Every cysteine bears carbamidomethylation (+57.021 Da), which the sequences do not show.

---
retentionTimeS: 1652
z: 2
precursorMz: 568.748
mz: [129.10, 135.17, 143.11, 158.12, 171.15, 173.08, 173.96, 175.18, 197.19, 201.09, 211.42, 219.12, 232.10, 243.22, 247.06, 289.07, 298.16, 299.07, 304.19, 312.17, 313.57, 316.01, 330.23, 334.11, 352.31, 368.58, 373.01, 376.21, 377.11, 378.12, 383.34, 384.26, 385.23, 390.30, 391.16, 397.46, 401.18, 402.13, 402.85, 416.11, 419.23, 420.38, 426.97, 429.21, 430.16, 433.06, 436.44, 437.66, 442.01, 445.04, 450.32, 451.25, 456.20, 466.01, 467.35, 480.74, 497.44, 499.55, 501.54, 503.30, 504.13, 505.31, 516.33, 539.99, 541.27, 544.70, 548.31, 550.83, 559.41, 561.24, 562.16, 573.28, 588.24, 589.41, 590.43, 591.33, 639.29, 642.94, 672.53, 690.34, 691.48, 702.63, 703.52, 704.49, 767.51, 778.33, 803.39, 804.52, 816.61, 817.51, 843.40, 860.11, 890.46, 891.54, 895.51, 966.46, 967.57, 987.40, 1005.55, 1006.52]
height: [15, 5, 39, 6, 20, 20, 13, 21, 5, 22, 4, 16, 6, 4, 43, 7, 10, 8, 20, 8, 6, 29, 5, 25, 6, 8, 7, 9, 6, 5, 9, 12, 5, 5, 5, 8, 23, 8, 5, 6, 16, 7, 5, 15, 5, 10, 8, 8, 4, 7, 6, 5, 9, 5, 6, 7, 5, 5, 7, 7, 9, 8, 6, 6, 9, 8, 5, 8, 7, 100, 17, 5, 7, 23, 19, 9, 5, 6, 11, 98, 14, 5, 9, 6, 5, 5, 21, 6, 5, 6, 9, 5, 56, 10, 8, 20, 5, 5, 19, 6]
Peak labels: 175.18 [y1 +R], 304.19 [y2 +E], 504.13 [y4 +AE], 561.24 [y5 +G], 690.34 [y6 +E], 803.39 [y7 +L], 890.46 [y8 +S], 1005.55 [y9 +D], 247.06 [b2 +MD], 334.11 [b3 +S], 158.12 [y1-NH3], 987.40 [y9-H2O], 429.21 [b4-H2O], 219.12 [a2], 419.23 [a4], 548.31 [a5], 430.16 [b4-H2O iso1], 562.16 [y5 iso1], 691.48 [y6 iso1], 804.52 [y7 iso1], 891.54 [y8 iso1], 1006.52 [y9 iso1]
Best candidate: MDSLEGAEER
Conf.: 0.99
Formula: C44H73N13O20S; Calculated monoisotopic mass: 1135.4816 Da; Explained intensity: 44%; Bonds covered: 8 of 9; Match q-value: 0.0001; Protein's organism: Methylorubrum extorquens; Residues whose order the peaks leave open: A7-E8

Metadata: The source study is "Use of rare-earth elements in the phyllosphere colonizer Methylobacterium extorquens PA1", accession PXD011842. This sample is of Methylorubrum extorquens PA1 origin. Cleavage enzyme: trypsin. Data were collected with HCD fragmentation on Orbitrap Fusion. Fragment tolerance: 0.5 m/z.